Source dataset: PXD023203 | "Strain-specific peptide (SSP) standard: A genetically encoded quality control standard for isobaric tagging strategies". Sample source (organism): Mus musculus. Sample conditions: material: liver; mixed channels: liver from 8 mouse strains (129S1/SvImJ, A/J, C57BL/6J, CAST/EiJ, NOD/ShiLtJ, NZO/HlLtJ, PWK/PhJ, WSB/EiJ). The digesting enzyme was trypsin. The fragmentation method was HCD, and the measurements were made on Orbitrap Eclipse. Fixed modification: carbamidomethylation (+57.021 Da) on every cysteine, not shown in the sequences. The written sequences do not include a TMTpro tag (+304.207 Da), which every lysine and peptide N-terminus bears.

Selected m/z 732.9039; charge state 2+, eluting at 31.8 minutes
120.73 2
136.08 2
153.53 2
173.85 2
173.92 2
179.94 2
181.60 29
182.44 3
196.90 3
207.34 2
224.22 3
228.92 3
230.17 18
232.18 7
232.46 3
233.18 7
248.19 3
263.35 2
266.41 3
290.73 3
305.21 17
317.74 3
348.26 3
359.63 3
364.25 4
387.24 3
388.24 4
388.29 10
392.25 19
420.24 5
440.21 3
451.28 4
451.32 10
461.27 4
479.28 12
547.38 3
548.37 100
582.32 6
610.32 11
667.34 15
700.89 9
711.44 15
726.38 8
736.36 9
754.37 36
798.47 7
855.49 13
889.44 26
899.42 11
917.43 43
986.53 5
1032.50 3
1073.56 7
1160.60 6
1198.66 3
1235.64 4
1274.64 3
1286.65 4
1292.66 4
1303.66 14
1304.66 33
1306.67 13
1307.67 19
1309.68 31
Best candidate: SSMGSYPK
Conf.: confident
Formula: C52[13C]14H107N11[15N]4O19S
Mass error: -0.5 ppm
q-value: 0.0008
Protein match: Transcription factor A, mitochondrial (Tfam, P40630)
Residues: 43-50
Measured neutral mass: 1463.793 Da
Peptide ends: one end was not made by the enzyme
Residues the ladder does not order: none
Peak annotations: y1 451.32 | y2 548.37 | y3 711.44 | y4 798.47 | y5 855.49 | y6 986.53 | y7 1073.56 | b1 392.25 | b2 479.28 | b3 610.32 | b4 667.34 | b5 754.37 | b6 917.43 | b2-H2O 461.27 | b5-H2O 736.36 | b6-H2O 899.42 | a1 364.25 | a2 451.28 | a3 582.32 | a5 726.38 | a6 889.44 | imm(Y) 136.08 | intact tag 305.21